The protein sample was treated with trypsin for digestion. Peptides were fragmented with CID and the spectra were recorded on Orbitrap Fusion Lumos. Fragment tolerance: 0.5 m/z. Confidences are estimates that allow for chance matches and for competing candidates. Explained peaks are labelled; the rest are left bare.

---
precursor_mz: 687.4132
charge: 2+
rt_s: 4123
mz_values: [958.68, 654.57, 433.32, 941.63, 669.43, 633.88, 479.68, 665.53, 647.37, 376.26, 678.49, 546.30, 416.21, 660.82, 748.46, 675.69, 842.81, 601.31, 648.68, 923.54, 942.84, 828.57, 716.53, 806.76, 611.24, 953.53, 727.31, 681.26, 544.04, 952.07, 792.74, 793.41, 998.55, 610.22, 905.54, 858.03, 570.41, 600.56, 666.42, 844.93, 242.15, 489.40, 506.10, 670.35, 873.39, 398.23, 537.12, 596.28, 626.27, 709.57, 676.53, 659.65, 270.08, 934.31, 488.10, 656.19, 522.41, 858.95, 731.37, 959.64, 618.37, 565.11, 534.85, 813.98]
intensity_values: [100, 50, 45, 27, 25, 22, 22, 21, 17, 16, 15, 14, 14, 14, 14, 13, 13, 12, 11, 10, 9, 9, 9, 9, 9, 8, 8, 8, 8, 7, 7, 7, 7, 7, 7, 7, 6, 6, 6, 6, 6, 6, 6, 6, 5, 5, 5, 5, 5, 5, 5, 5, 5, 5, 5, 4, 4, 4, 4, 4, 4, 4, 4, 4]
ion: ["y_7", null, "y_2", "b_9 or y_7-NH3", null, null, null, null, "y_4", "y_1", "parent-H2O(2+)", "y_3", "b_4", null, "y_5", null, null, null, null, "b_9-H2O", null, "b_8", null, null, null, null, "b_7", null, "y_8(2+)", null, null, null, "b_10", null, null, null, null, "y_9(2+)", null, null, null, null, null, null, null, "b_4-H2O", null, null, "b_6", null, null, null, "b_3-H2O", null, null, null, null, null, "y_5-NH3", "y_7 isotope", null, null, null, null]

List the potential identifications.
SSLQPITTLGK(+229.16) - high

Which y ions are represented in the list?
y1, y2, y3, y4, y5, y7, y8 and y9.

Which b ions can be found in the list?
b4, b6, b7, b8 and b10.